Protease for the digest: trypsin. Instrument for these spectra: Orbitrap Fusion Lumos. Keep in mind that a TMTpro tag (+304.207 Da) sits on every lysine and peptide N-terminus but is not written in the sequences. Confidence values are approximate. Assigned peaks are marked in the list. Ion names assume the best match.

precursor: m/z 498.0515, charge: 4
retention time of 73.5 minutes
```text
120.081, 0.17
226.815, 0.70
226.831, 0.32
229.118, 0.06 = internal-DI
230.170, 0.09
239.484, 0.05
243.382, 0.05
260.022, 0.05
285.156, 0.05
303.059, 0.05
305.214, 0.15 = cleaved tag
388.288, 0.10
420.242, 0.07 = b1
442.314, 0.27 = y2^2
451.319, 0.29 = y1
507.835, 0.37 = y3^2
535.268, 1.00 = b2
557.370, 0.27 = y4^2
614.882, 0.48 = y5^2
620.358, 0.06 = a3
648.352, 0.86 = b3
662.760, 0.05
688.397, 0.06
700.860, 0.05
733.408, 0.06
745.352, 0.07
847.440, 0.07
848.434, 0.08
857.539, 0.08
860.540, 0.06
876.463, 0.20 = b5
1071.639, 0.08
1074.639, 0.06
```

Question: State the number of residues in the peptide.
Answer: 9 residues in total.

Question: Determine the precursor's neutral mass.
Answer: 1988.177 Da. Working: subtract the proton mass 1.00728 from the m/z, then multiply by 4.

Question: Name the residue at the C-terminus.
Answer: The residue is lysine (K).

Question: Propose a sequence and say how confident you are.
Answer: DDIIDVMKK
How sure: 99%

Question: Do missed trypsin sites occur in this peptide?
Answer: The sequence shows 1: after K8.

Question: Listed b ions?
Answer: b1, b2, b3 and b5.

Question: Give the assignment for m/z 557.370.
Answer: Peak at m/z 557.370, assigned y4^2: the last 4 residues (VMKK), charge 2+.

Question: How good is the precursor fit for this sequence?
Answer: Taking 498.0522 as the calculated m/z, the error equals -1.5 ppm.